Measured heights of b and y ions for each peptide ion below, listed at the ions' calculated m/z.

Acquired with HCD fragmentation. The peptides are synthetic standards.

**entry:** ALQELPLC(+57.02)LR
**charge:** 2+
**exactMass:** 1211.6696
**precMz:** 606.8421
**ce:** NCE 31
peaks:
175.119	740 "y1"
185.128	494 "b2"
288.203	35 "y2"
313.187	359 "b3"
329.689	121 "y5(2+)"
442.230	188 "b4"
448.234	70 "y3"
555.314	109 "b5"
652.366	39 "b6"
658.370	1000 "y5"
771.455	257 "y6"
900.497	227 "y7"
1028.556	210 "y8"

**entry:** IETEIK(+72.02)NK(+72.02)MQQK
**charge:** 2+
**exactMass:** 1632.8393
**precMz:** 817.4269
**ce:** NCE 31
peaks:
147.113	316 "y1"
243.134	1000 "b2"
275.171	263 "y2"
344.182	484 "b3"
403.230	279 "y3"
473.224	386 "b4"
524.776	54 "y7(2+)"
534.270	532 "y4"
581.318	116 "y8(2+)"
586.308	78 "b5"
645.840	8 "y9(2+)"
680.345	3 "b10(2+)"
696.364	48 "y10(2+)"
734.387	360 "y5"
744.374	20 "b11(2+)"
760.885	5 "y11(2+)"
786.424	77 "b6"
848.429	824 "y6"
900.467	31 "b7"
1048.546	995 "y7"
1100.583	62 "b8"
1161.630	494 "y8"
1231.624	7 "b9"
1290.672	173 "y9"
1391.720	269 "y10"
1520.762	52 "y11"

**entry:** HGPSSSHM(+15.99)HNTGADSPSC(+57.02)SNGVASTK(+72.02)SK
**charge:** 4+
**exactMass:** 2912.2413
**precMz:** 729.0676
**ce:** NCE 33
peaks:
434.261	255 "y3"
693.378	1000 "y6"
760.303	385 "b15(2+)"
792.446	292 "y7"